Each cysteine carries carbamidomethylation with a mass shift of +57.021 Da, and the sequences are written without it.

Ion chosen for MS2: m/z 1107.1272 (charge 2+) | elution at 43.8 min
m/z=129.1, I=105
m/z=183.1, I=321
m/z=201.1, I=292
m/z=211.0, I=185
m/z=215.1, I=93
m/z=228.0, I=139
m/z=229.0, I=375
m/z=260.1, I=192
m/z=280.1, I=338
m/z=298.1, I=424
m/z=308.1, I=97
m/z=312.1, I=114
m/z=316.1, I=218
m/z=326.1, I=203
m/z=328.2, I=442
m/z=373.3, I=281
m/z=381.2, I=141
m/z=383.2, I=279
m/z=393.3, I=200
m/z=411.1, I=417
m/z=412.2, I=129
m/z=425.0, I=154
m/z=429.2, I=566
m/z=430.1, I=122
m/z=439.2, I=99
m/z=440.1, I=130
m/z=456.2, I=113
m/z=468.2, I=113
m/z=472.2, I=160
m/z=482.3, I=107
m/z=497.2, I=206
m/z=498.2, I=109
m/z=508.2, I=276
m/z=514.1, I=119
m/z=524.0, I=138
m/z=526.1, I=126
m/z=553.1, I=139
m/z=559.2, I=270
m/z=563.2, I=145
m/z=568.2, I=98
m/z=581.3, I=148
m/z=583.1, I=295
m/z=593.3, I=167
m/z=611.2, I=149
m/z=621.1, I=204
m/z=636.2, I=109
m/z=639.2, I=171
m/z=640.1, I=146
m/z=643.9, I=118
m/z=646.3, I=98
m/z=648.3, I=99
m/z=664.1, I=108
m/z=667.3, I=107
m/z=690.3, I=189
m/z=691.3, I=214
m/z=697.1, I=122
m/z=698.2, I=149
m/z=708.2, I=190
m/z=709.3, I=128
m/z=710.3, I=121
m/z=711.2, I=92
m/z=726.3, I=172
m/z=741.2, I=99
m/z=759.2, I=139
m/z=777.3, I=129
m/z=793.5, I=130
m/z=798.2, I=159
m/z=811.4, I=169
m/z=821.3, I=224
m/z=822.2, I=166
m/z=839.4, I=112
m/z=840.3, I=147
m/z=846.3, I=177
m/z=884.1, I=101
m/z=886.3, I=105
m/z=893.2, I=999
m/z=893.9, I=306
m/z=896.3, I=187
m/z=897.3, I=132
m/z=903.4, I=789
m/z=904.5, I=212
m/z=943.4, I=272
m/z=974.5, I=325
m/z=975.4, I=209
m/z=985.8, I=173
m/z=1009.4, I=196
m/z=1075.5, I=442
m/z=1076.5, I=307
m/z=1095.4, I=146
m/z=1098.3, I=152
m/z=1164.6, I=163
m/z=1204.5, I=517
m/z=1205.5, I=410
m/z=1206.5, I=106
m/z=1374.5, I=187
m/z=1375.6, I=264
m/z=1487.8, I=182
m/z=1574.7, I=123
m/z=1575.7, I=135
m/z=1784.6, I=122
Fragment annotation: 260.1 [y(2)+]; 373.3 [y(3)+]; 472.2 [y(4)+]; 559.2 [y(5)+]; 690.3 [y(6)+]; 846.3 [y(8)+]; 903.4 [y(9)+]; 974.5 [y(10)+]; 1075.5 [y(11)+]; 1204.5 [y(12)+]; 1487.8 [y(15)+]; 1574.7 [y(16)+]; 893.2 [y(18)++]; 229.0 [b(2)+]; 328.2 [b(3)+]; 429.2 [b(4)+]; 526.1 [b(5)+]; 639.2 [b(6)+]; 726.3 [b(7)+]; 839.4 [b(8)+]; 896.3 [b(9)+]; 1009.4 [b(10)+]; 211.0 [b(2)-H2O+]; 411.1 [b(4)-H2O+]; 508.2 [b(5)-H2O+]; 621.1 [b(6)-H2O+]; 708.2 [b(7)-H2O+]; 821.3 [b(8)-H2O+]; 201.1 [a(2)+]; 611.2 [a(6)+]; 698.2 [a(7)+]; 811.4 [a(8)+]; 1098.3 [precursor-H2O++]; 412.2 [b(4)-H2O+ isotope]; 430.1 [b(4)+ isotope]; 897.3 [b(9)+ isotope]; 904.5 [y(9)+ isotope]; 975.4 [y(10)+ isotope]; 1076.5 [y(11)+ isotope]; 1205.5 [y(12)+ isotope]; 1575.7 [y(16)+ isotope]
Proposed peptide: LDVTPLSLGIETAGGVMSVLIK
Estimated confidence: 0.99
Mods: none; Monoisotopic mass: 2212.2389 Da; Intensity explained: 54%; Bond coverage: 18 of 21; Taxon: Drosophila melanogaster; Stretches of unproven order: L1-D2, G15-V16, I21-K22

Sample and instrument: The study covers Drosophila melanogaster and Homo sapiens. Recorded for this sample: strain: S2. Peptides were generated by digestion with trypsin. The data come from Orbitrap Fusion. Fragment tolerance: 0.5 m/z.